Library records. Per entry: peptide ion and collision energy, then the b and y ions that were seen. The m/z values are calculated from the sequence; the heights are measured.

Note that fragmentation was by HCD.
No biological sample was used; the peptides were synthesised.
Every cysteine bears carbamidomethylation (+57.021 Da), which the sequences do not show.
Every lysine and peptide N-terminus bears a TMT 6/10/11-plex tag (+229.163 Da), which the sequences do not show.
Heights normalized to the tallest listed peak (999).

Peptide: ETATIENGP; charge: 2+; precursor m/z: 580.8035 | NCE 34
116.071 619 y1
173.092 549 y2
287.135 60 y3
359.213 110 b1
460.260 100 b2
531.298 250 b3
632.345 999 b4
745.429 619 b5
874.472 589 b6
988.515 220 b7
1045.536 130 b8

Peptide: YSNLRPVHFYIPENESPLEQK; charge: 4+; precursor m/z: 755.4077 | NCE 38
252.671 10 y2^2+
317.192 10 y3^2+
373.734 20 y4^2+
376.276 500 y1
393.234 40 b1
399.563 100 b8^3+
422.260 370 y5^2+
432.250 30 b5^2+
448.586 100 b9^3+
465.777 40 y6^2+
480.266 20 b2
502.940 90 b10^3+
504.334 559 y2
530.311 70 b7^2+
540.635 30 b11^3+
594.308 20 b3
598.841 440 b8^2+
616.000 10 b13^3+
633.377 559 y3
672.375 569 b9^2+
697.028 10 b15^3+
707.393 20 b4
746.461 210 y4
753.906 999 b10^2+
758.390 10 b17^3+
810.448 599 b11^2+
843.514 410 y5
863.494 20 b5
923.496 90 b13^2+
930.546 70 y6
980.504 60 y14^2+
1045.039 50 b15^2+
1059.588 20 y7
1088.555 30 b16^2+
1196.674 10 b8
1506.806 10 b10
1619.890 20 b11

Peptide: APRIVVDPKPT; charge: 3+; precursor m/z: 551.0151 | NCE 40
217.118 260 y2
277.684 180 b3^2+
301.207 120 b1
334.226 30 b4^2+
383.760 50 b5^2+
433.295 50 b6^2+
490.808 999 b7^2+
539.335 10 b8^2+
574.376 20 y3
671.429 250 y4
717.964 10 b9^2+
786.456 10 y5
980.609 100 b7

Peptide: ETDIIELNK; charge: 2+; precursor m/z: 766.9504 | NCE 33
359.213 460 b1
376.276 360 y1
460.260 140 b2
490.319 330 y2
575.287 999 b3
603.403 320 y3
688.371 350 b4
732.445 300 y4
801.456 230 b5
845.529 200 y5
930.498 220 b6
958.613 220 y6
1043.582 100 b7
1073.640 50 y7
1157.625 50 b8
1174.688 90 y8

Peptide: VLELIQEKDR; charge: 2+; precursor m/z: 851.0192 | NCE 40
175.119 689 y1
290.146 60 y2
329.239 999 b1
442.323 390 b2
565.840 70 y7^2+
571.365 839 b3
647.404 220 y3
684.449 470 b4
686.904 50 y9^2+
706.450 30 b8^2+
763.963 240 b9^2+
776.446 90 y4
797.533 240 b5
904.505 160 y5
925.592 140 b6
1017.589 210 y6
1054.635 110 b7
1130.673 320 y7
1259.716 270 y8
1372.800 559 y9
1411.892 30 b8
1526.919 230 b9